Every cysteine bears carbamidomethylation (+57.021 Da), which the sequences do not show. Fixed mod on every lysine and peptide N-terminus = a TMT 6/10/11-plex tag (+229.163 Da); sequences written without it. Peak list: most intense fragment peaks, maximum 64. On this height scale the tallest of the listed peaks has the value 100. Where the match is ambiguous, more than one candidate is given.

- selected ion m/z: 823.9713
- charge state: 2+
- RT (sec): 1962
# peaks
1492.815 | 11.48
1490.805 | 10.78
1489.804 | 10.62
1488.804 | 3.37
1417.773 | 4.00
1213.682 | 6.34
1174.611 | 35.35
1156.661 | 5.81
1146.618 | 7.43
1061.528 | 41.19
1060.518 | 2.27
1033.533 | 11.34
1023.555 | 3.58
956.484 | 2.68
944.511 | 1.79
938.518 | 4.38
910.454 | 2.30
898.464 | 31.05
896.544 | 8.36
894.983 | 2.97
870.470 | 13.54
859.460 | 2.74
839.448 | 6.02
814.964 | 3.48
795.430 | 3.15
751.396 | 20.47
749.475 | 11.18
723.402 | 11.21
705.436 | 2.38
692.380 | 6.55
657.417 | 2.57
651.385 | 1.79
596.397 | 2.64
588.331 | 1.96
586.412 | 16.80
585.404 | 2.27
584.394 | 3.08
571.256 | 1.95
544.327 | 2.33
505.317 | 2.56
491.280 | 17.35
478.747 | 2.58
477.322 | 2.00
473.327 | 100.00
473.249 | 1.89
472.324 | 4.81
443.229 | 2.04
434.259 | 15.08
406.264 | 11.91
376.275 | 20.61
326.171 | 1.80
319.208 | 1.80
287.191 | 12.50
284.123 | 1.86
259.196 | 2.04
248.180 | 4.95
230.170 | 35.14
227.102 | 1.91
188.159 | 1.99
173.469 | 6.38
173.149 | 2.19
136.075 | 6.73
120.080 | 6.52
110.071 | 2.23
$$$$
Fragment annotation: y1 (376.275); y2 (473.327); y3 (586.412); y4 (749.475); y5 (896.544); y7 (1156.661); y8 (1213.682); b1 (287.191); b2 (434.259); b3 (491.280); b4 (588.331); b5 (751.396); b6 (898.464); b7 (1061.528); b8 (1174.611); a1 (259.196); a2 (406.264); a5 (723.402); a6 (870.470); a7 (1033.533); a8 (1146.618); precursor-H2O++ (814.964); internal PYFY (571.256); F immonium (120.080); Y immonium (136.075); intact tag (230.170)
Sequence: GFGPYFYLPK
Reliability: high
Chemical formula: C78[13C]8H121N13[15N]2O17
Calculated monoisotopic mass: 1645.9274 Da
Matched intensity: 77%
Bonds covered: 9 of 9
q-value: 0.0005
Organism: Chaetomium thermophilum
Precursor neutral mass: 1645.928 Da

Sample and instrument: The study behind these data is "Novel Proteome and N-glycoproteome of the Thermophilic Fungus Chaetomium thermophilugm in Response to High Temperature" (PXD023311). Species of origin: Thermochaetoides thermophila. The sample: strain: CGMCC 3.17990; material: mycelium; medium: CCM medium; time: 3 days growth; temperature: 30, 50 and 55 °C mixed in one TMT set; fraction: 16. The sample was digested using trypsin. Instrument used: Q Exactive Plus. Fragmentation used: HCD.